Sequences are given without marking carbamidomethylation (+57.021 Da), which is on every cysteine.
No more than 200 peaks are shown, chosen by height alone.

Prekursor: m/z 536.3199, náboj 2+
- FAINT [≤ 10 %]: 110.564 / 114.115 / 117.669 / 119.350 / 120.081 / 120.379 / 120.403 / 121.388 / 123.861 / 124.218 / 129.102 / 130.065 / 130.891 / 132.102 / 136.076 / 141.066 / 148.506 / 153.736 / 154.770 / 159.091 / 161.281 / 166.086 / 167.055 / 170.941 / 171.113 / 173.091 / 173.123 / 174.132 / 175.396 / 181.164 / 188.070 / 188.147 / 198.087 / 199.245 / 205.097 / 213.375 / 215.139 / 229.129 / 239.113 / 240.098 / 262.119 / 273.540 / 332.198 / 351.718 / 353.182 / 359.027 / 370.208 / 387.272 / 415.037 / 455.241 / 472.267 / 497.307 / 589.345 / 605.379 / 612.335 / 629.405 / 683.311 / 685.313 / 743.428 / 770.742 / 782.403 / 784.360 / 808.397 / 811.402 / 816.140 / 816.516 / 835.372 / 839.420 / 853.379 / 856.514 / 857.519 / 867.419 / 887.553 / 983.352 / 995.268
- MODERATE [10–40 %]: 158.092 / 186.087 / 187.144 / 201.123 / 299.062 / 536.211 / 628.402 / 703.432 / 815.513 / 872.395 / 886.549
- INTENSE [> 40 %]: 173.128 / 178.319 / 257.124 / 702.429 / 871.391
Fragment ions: 132.102 -> y1+ +L, 387.272 -> y3+ +RV, 605.379 -> y5+ +AF, 702.429 -> y6+ +P, 351.718 -> y6++, 815.513 -> y7+ +L, 886.549 -> y8+ +A, 186.087 -> b2+ +NA, 257.124 -> b3+ +A, 370.208 -> b4+ +L, 239.113 -> b3-H2O+, 240.098 -> b3-NH3+, 353.182 -> b4-NH3+, 158.092 -> a2+, 229.129 -> a3+, 472.267 -> internal PAFR, 120.081 -> imm F, 703.432 -> y6+ 13C, 816.516 -> y7+ 13C, 887.553 -> y8+ 13C
ID: NAALPAFRVL (near certain)
PTMs: none
Calculated monoisotopic mass: 1070.6237 Da
Precursor error: +1.5 ppm
Explained intensity: 42%
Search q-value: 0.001
Neutral mass: 1070.625 Da
Peptide ends: one end was not made by the enzyme

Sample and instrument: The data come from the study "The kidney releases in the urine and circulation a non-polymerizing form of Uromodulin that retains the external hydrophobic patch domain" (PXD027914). Biological source: Homo sapiens. Experimental condition: method: Orbitrap Fusion Lumos, chymotrypsin digest, EThcD. The proteins underwent chymotrypsin digestion. Peptide fragmentation: HCD.